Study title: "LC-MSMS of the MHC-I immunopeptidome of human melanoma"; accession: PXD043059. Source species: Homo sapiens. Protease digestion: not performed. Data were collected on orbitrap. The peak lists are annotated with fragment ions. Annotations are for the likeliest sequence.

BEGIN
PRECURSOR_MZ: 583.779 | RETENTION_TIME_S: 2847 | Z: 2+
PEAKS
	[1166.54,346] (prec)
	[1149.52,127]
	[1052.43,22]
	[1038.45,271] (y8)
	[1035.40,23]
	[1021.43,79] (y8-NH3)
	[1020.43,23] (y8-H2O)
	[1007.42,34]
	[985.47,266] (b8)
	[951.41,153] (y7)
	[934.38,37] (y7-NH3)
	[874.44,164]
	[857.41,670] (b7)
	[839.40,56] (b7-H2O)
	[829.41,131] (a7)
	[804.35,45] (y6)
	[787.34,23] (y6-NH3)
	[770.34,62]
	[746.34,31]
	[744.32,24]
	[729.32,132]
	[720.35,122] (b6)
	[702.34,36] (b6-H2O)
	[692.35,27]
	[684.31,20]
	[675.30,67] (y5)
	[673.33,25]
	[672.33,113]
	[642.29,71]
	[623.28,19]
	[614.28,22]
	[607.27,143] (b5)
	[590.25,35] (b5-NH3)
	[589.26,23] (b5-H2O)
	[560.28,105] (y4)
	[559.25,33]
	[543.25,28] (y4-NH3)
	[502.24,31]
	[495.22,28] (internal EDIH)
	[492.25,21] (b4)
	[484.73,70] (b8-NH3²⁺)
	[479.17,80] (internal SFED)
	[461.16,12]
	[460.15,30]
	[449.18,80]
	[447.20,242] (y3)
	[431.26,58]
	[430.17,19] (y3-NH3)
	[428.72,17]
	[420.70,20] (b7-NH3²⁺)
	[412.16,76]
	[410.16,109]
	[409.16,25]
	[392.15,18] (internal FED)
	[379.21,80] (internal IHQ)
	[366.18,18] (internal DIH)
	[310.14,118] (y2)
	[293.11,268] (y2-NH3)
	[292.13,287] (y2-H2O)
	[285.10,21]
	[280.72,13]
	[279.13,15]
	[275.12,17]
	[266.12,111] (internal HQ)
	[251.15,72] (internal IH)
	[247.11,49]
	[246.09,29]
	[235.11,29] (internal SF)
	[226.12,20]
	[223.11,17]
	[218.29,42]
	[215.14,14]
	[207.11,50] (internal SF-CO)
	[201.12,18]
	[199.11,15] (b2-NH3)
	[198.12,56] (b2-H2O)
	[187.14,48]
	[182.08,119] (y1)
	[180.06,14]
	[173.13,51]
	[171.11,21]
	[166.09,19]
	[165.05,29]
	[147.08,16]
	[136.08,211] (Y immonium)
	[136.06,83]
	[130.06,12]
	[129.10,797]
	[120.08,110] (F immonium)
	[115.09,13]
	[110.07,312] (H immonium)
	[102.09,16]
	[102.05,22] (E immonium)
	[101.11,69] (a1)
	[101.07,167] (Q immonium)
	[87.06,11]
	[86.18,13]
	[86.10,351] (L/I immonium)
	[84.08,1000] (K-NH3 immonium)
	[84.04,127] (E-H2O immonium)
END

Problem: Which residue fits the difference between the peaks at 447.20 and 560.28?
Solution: With a residue mass of 113.08, leucine or isoleucine (L/I) matches the gap of 113.08.

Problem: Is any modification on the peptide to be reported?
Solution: No, none to report.

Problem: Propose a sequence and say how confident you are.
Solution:
- KSFEDIHQY (prob. 0.99)